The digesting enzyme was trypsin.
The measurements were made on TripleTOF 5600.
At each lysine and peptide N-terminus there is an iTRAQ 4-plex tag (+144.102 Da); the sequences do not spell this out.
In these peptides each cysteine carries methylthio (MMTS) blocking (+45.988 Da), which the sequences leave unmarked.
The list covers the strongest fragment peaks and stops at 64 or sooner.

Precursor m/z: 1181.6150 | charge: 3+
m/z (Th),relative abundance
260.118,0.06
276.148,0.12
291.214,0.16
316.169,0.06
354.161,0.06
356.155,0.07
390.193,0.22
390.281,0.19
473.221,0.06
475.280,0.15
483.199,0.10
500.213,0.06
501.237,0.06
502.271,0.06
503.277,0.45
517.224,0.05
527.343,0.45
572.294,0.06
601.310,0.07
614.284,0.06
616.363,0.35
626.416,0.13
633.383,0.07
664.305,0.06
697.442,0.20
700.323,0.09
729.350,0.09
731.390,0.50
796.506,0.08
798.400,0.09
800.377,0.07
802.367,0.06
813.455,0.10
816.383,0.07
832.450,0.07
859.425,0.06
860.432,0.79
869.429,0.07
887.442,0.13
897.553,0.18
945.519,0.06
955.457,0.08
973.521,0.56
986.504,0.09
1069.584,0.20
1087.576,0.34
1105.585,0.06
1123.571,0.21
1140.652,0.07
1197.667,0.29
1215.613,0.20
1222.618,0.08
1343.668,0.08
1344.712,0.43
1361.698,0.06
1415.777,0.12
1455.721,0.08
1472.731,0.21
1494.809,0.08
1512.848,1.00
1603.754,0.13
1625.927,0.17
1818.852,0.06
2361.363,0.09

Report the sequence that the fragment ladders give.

The precursor has m/z 1181.6150 and charge 3+, which gives a neutral mass of 3541.823 Da.

y series, C-terminal residue first, counted from water plus a proton (19.018):
y1 291.214: +272.196 = K(+144.10)
y2 390.281: +99.067 = V
y3 527.343: +137.062 = H
y4 626.416: +99.073 = V
y5 697.442: +71.026 = A
y6 796.506: +99.064 = V
y7 897.553: +101.047 = T
y? 1140.652: +243.099 = a gap that may be D + Q, or E + N, or G + W (this step gives no order)
y? 1197.667: +57.015 = G
y? 1415.777: +218.110 = a gap that may be A + F (this step gives no order)
y? 1512.848: +97.071 = P
y? 1625.927: +113.079 = L/I
The gap from the last y ion to the whole peptide (MH+) is 1916.90, which corresponds to residues left unassigned

b ladder, starting at 1.007 for a proton, read from the N-terminus:
b1 276.148: +275.141 = M with the terminal +144.10
b2 390.193: +114.045 = N
b3 503.277: +113.084 = L/I
b4 616.363: +113.086 = L/I
b5 731.390: +115.027 = D
b6 860.432: +129.042 = E
b7 973.521: +113.089 = L/I
b8 1087.576: +114.055 = N
b? 1472.731: +385.155 = residues left unassigned
b? 1603.754: +131.023 = M
b? 1818.852: +215.098 = a gap that may be N + T, or Q + S (this step gives no order)

b 1818.852 plus y 1625.927 differs from the neutral mass plus two protons by 99.06 = V

These singly charged ions give only part of the sequence: MNLLDELN(385.155 Da)M(215.098 Da)VLP(218.110 Da)G(243.099 Da)TVAVHVK. Each L may be isoleucine.

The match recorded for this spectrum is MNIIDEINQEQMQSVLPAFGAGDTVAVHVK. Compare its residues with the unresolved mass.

QEQ accounts for the 385.155 gap (calc. 385.160).
QS accounts for the 215.098 gap (calc. 215.091).
AF accounts for the 218.110 gap (calc. 218.106).
AGD accounts for the 243.099 gap (calc. 243.086).
Calculated mass 3541.815 Da; observed 3541.823 Da.

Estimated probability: 99%
Fragment matches: 291.21 y1+ | 390.28 y2+ | 527.34 y3+ | 626.42 y4+ | 697.44 y5+ | 796.51 y6+ | 897.55 y7+ | 1140.65 y10+ | 1197.67 y11+ | 1415.78 y13+ | 1512.85 y14+ | 1625.93 y15+ | 813.46 y15++ | 276.15 b1+ | 390.19 b2+ | 503.28 b3+ | 616.36 b4+ | 731.39 b5+ | 860.43 b6+ | 973.52 b7+ | 1087.58 b8+ | 1215.61 b9+ | 1472.73 b11+ | 1603.75 b12+ | 1818.85 b14+ | 1494.81 y14-H2O+ | 1455.72 y26-NH3++ | 475.28 a3+ | 945.52 a7+ | 500.21 int NQEQ